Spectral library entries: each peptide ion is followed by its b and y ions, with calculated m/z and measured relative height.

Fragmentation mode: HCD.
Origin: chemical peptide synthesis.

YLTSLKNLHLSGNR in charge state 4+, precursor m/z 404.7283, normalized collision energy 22
#1 (175.119) 0.01 = y1
#2 (273.653) 0.02 = y5++
#3 (277.155) 0.05 = b2
#4 (289.162) 0.01 = y2
#5 (342.183) 0.02 = y6++
#6 (346.183) 0.03 = y3
#7 (346.865) 0.01 = y9+++
#8 (357.538) 0.02 = b9+++
#9 (378.202) 0.01 = b3
#10 (384.560) 0.01 = y10+++
#11 (395.233) 0.01 = b10+++
#12 (398.725) 0.01 = y7++
#13 (413.570) 0.08 = y11+++
#14 (424.243) 0.01 = b11+++
#15 (433.215) 0.15 = y4
#16 (443.250) 0.01 = b12+++
#17 (447.253) 1.00 = y12+++
#18 (455.746) 0.05 = y8++
#19 (465.234) 0.01 = b4
#20 (467.274) 0.01 = b8++
#21 (484.948) 0.82 = y13+++
#22 (519.794) 0.06 = y9++
#23 (535.803) 0.03 = b9++
#24 (546.299) 0.09 = y5
#25 (576.336) 0.06 = y10++
#26 (619.852) 0.12 = y11++
#27 (670.376) 0.04 = y12++
#28 (683.358) 0.01 = y6
#29 (796.442) 0.01 = y7
#30 (820.456) 0.01 = b7
#31 (910.485) 0.01 = y8
#32 (933.540) 0.01 = b8

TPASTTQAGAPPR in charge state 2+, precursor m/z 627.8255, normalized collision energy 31
#1 (175.119) 0.18 = y1
#2 (199.108) 0.43 = b2
#3 (270.145) 0.40 = b3
#4 (272.172) 0.17 = y2
#5 (357.177) 0.18 = b4
#6 (369.224) 0.84 = y3
#7 (497.283) 0.38 = y5
#8 (568.320) 0.40 = y6
#9 (577.302) 1.00 = y12++
#10 (687.331) 0.30 = b7
#11 (696.379) 0.27 = y7
#12 (797.426) 0.49 = y8
#13 (886.427) 0.26 = b10
#14 (898.474) 0.50 = y9
#15 (985.506) 0.68 = y10
#16 (1056.543) 0.68 = y11

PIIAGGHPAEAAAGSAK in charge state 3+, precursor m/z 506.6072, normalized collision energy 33
#1 (147.113) 0.16 = y1
#2 (211.144) 0.57 = b2
#3 (218.150) 0.07 = y2
#4 (305.182) 0.04 = y3
#5 (323.687) 0.04 = b7++
#6 (324.228) 0.08 = b3
#7 (362.203) 0.08 = y4
#8 (395.265) 0.02 = b4
#9 (407.732) 0.02 = b9++
#10 (433.241) 0.09 = y5
#11 (436.727) 0.23 = y10++
#12 (504.278) 0.07 = y6
#13 (505.257) 0.09 = y11++
#14 (507.772) 0.19 = b11++
#15 (509.308) 0.03 = b6
#16 (533.767) 0.02 = y12++
#17 (562.278) 0.24 = y13++
#18 (575.315) 0.11 = y7
#19 (578.809) 0.02 = b13++
#20 (597.797) 0.53 = y14++
#21 (646.367) 0.07 = b7
#22 (654.339) 1.00 = y15++
#23 (686.354) 0.03 = b16++
#24 (704.357) 0.15 = y8
#25 (710.881) 0.22 = y16++
#26 (775.394) 0.13 = y9
#27 (872.447) 0.71 = y10
#28 (1123.549) 0.03 = y13
#29 (1194.586) 0.02 = y14

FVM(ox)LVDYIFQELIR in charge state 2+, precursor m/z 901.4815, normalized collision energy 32
#1 (175.119) 0.14 = y1
#2 (247.144) 0.19 = b2
#3 (288.203) 0.05 = y2
#4 (394.180) 0.68 = b3
#5 (401.287) 0.07 = y3
#6 (507.264) 0.17 = b4
#7 (530.330) 0.07 = y4
#8 (606.332) 0.03 = b5
#9 (658.388) 0.10 = y5
#10 (721.359) 0.02 = b6
#11 (805.457) 0.37 = y6
#12 (918.541) 0.26 = y7
#13 (1081.604) 0.42 = y8
#14 (1196.631) 1.00 = y9
#15 (1295.699) 0.54 = y10
#16 (1408.783) 0.33 = y11
#17 (1555.819) 0.03 = y12

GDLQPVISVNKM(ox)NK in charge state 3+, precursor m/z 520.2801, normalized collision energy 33
#1 (147.113) 0.05 = y1
#2 (173.056) 0.08 = b2
#3 (261.156) 0.04 = y2
#4 (286.140) 0.18 = b3
#5 (325.668) 0.01 = y5++
#6 (375.202) 0.01 = y6++
#7 (408.191) 0.06 = y3
#8 (414.198) 0.02 = b4
#9 (418.718) 0.09 = y7++
#10 (475.260) 0.23 = y8++
#11 (511.251) 0.01 = b5
#12 (524.795) 0.09 = y9++
#13 (536.286) 0.04 = y4
#14 (573.321) 1.00 = y10++
#15 (637.350) 0.01 = y11++
#16 (650.329) 0.12 = y5
#17 (693.892) 0.01 = y12++
#18 (749.397) 0.07 = y6
#19 (836.429) 0.28 = y7
#20 (949.514) 0.24 = y8
#21 (1048.582) 0.05 = y9
#22 (1145.635) 0.03 = y10

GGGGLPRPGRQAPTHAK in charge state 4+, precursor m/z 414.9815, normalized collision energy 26
#1 (115.050) 0.16 = b2
#2 (147.113) 0.09 = y1
#3 (218.150) 0.14 = y2
#4 (401.223) 0.04 = b13+++
#5 (439.250) 0.31 = y12+++
#6 (476.944) 0.05 = y13+++
#7 (495.951) 0.39 = y14+++
#8 (514.959) 1.00 = y15+++
#9 (531.794) 0.03 = y10++
#10 (533.966) 0.17 = y16+++
#11 (595.331) 0.03 = b7
#12 (692.384) 0.02 = b8

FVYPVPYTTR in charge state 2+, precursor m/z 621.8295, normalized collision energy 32
#1 (175.119) 0.02 = y1
#2 (247.144) 0.36 = b2
#3 (276.167) 0.01 = y2
#4 (319.169) 0.10 = y5++
#5 (368.703) 0.02 = y6++
#6 (377.214) 0.01 = y3
#7 (410.207) 0.03 = b3
#8 (417.229) 0.05 = y7++
#9 (498.761) 0.12 = y8++
#10 (507.260) 0.01 = b4
#11 (540.278) 0.02 = y4
#12 (637.330) 0.69 = y5
#13 (736.399) 0.11 = y6
#14 (833.452) 1.00 = y7
#15 (996.515) 0.30 = y8
#16 (1095.583) 0.01 = y9

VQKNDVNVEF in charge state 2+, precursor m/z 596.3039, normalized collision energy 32
#1 (166.086) 1.00 = y1
#2 (228.134) 0.39 = b2
#3 (295.129) 0.18 = y2
#4 (356.229) 0.04 = b3
#5 (399.709) 0.32 = b7++
#6 (449.243) 0.17 = b8++
#7 (470.272) 0.09 = b4
#8 (585.299) 0.19 = b5
#9 (684.367) 0.23 = b6
#10 (798.410) 0.78 = b7
#11 (897.479) 0.28 = b8
#12 (964.473) 0.27 = y8

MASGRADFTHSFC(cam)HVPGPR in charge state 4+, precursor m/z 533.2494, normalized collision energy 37
#1 (175.119) 0.14 = y1
#2 (203.085) 0.03 = b2
#3 (213.627) 0.07 = y4++
#4 (272.172) 0.06 = y2
#5 (329.193) 0.09 = y3
#6 (426.246) 1.00 = y4
#7 (503.239) 0.03 = b5
#8 (525.314) 0.06 = y5
#9 (528.756) 0.04 = y9++
#10 (537.743) 0.05 = b10++
#11 (581.259) 0.15 = b11++
#12 (597.285) 0.03 = y10++
#13 (614.294) 0.03 = y16+++
#14 (643.304) 0.04 = y17+++
#15 (662.373) 0.08 = y6
#16 (666.983) 0.04 = y18+++
#17 (689.304) 0.17 = b7
#18 (734.808) 0.10 = b13++
#19 (822.404) 0.09 = y7
#20 (836.372) 0.03 = b8
#21 (937.420) 0.05 = b9
#22 (969.472) 0.07 = y8
#23 (1056.504) 0.04 = y9
#24 (1074.479) 0.03 = b10

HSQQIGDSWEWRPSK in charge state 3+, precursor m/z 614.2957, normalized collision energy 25
#1 (147.113) 0.10 = y1
#2 (225.098) 0.32 = b2
#3 (241.111) 0.07 = b4++
#4 (297.653) 0.08 = b5++
#5 (331.198) 0.24 = y3
#6 (337.193) 0.31 = y5++
#7 (401.714) 0.06 = y6++
#8 (427.194) 0.11 = b8++
#9 (481.215) 0.33 = b4
#10 (487.299) 0.09 = y4
#11 (494.754) 0.36 = y7++
#12 (538.270) 1.00 = y8++
#13 (594.299) 0.28 = b5
#14 (595.783) 0.09 = y9++
#15 (624.294) 0.10 = y10++
#16 (673.378) 0.79 = y5
#17 (744.865) 0.20 = y12++
#18 (755.845) 0.53 = b12++
#19 (766.348) 0.62 = b7
#20 (802.421) 0.78 = y6
#21 (808.894) 0.34 = y13++
#22 (847.887) 0.32 = b14++
#23 (852.410) 0.97 = y14++
#24 (853.380) 0.61 = b8
#25 (988.500) 0.11 = y7
#26 (1039.459) 0.13 = b9
#27 (1075.532) 0.10 = y8
#28 (1168.502) 0.12 = b10
#29 (1247.580) 0.13 = y10

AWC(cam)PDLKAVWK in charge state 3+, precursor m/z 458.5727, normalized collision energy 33
#1 (147.113) 0.46 = y1
#2 (258.124) 0.64 = b2
#3 (316.200) 0.05 = y5++
#4 (333.192) 0.60 = y2
#5 (372.742) 0.37 = y6++
#6 (418.154) 0.09 = b3
#7 (430.255) 0.12 = y7++
#8 (432.261) 0.14 = y3
#9 (478.782) 0.86 = y8++
#10 (503.298) 0.48 = y4
#11 (521.263) 0.01 = b9++
#12 (558.797) 1.00 = y9++
#13 (614.303) 0.05 = b10++
#14 (631.393) 0.25 = y5
#15 (651.837) 0.02 = y10++
#16 (744.477) 0.20 = y6
#17 (859.504) 0.20 = y7
#18 (871.413) 0.01 = b7
#19 (956.556) 0.29 = y8
#20 (1041.519) 0.01 = b9
#21 (1116.587) 0.01 = y9

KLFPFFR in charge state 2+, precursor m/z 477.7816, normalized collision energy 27
#1 (175.119) 0.04 = y1
#2 (242.186) 0.11 = b2
#3 (283.658) 0.05 = y4++
#4 (322.187) 0.01 = y2
#5 (357.192) 0.07 = y5++
#6 (389.255) 0.14 = b3
#7 (486.307) 0.01 = b4
#8 (566.309) 0.80 = y4
#9 (633.376) 0.01 = b5
#10 (713.377) 1.00 = y5
#11 (780.444) 0.01 = b6
#12 (826.461) 0.58 = y6